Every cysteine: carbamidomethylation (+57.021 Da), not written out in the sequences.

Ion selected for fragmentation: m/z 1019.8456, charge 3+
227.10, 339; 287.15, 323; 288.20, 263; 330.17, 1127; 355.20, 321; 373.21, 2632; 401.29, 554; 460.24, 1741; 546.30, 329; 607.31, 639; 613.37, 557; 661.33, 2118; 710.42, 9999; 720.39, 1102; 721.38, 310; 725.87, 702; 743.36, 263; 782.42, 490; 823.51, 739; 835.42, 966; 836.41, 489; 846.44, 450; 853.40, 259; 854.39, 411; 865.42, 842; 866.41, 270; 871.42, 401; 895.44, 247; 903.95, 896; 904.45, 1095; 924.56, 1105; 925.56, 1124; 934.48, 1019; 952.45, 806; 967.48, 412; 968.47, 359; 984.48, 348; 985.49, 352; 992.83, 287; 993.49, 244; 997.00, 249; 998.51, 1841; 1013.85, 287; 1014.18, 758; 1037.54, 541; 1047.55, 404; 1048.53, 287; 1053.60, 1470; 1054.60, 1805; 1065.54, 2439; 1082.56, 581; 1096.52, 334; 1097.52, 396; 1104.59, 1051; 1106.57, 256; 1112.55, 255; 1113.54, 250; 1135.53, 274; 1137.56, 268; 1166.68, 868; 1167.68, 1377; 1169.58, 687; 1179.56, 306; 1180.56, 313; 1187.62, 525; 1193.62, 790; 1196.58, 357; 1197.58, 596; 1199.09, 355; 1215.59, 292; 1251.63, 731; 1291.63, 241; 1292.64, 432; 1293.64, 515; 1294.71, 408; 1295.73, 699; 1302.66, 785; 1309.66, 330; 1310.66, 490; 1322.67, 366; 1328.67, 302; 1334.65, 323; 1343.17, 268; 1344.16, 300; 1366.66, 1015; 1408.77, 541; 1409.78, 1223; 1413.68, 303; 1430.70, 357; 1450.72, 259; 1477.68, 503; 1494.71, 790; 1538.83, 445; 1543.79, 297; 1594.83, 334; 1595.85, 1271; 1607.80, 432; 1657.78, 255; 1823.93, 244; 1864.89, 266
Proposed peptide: FRIEDGFSLKEQLQDM[Oxidation]GLVDLFSPEK (99%)
Elemental formula: C137H213N33O44S
Theoretical neutral mass: 3056.5165 Da
Precursor error: -0.5 ppm
Explained intensity: 45%
Bond coverage: 18 of 25
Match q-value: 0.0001
Protein's organism: Homo sapiens
Precursor neutral mass: 3056.515 Da
Order not fixed by the main ion series: F1-E4, G6-F7, G17-L18, P24-K26
Explained peaks: b2-NH3 = 287.15; y3-H2O = 355.20; y3 = 373.21; y4 = 460.24; b4 = 546.30; y5 = 607.31; b5 = 661.33; y6 = 720.39; b12^2 = 725.87; b13^2 = 782.42; y7 = 835.42; b14^2 = 846.44; b7 = 865.42; b15-NH3^2 = 895.44; b15^2 = 903.95; b15^2 M+1 = 904.45; y8 = 934.48; b8 = 952.45; b16-H2O^2 = 968.47; y17^2 = 997.00; p-CH4SO^3 = 998.51; p-H2O^3 = 1013.85; p-NH3^3 = 1014.18; a9 = 1037.54; b9 = 1065.54; y10 = 1104.59; b20^2 = 1169.58; y11-CH4SO = 1187.62; b10 = 1193.62; y21^2 = 1199.09; y11 = 1251.63; y12-CH4SO = 1302.66; b11 = 1322.67; b23-NH3^2 = 1334.65; b23^2 = 1343.17; y12 = 1366.66; b12 = 1450.72; y13-NH3 = 1477.68; y13 = 1494.71; y14 = 1607.80; y16 = 1864.89
Probable second peptide in the scan: TLDLGENQLETLPPDLLR (2+), giving y2 = 288.20; b3 = 330.17; y3 = 401.29; y6 = 710.42; b7 = 743.36; y7 = 823.51; b8 = 871.42; y8 = 924.56; y9 = 1053.60; b10 = 1113.54; y10 = 1166.68

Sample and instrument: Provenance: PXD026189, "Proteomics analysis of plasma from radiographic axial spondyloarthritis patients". Sample: Homo sapiens. Sample conditions: material: depleted plasma; treatment: adalimumab; clinical group: axial spondyloarthritis, responder. Proteins were subjected to digestion with trypsin. Tandem mass spectra were obtained on Q Exactive HF.